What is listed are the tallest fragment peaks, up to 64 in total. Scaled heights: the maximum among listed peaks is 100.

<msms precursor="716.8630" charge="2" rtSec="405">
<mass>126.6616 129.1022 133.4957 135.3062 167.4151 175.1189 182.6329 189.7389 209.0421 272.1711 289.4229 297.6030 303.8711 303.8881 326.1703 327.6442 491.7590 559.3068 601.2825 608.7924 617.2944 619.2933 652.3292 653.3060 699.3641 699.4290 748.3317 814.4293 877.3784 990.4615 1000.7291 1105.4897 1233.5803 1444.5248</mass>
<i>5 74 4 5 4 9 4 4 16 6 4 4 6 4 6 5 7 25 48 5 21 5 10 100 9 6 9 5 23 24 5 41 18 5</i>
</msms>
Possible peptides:
* AKKDLEEW(ox)NQR (confidence 70%)
Interpreted peaks: 601.2825 [y4-H2O], 1105.4897 [y8], 990.4615 [y7], 877.3784 [y6], 617.2944 [y9 2+], 1233.5803 [y9], 748.3317 [y5], 175.1189 [y1], 619.2933 [y4], 814.4293 [b7]

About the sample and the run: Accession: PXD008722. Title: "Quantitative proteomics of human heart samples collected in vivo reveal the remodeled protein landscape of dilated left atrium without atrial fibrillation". The material is from Homo sapiens. The sample: material: right atrium biopsy; clinical group: mitral valve regurgitation; fraction: 6. The proteins had been digested by trypsin. The instrument in this experiment was Q Exactive; ions were fragmented by HCD.